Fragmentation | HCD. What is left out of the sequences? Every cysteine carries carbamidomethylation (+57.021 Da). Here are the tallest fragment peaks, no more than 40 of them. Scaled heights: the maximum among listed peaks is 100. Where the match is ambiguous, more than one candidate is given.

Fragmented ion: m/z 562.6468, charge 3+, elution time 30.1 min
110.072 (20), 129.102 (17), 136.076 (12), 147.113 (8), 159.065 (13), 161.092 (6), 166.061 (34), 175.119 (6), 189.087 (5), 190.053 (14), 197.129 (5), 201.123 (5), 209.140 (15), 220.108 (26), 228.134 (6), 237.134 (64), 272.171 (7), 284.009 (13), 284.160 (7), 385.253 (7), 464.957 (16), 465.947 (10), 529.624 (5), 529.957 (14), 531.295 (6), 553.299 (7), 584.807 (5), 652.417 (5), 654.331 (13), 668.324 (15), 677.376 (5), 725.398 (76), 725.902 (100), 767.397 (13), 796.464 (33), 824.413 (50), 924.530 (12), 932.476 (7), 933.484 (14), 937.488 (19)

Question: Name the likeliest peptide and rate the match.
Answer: VHPKYHQGSGPILPR (high)

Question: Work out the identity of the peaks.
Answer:
m/z 110.072: immonium H
m/z 136.076: immonium Y
m/z 175.119: y1
m/z 209.140: a2
m/z 237.134: b2
m/z 272.171: y2
m/z 385.253: y3
m/z 529.624: y14+++
m/z 531.295: y10++
m/z 652.417: y6
m/z 654.331: int(PKYHQ)
m/z 725.398: y13++
m/z 725.902: y13++ 13C
m/z 796.464: y8
m/z 924.530: y9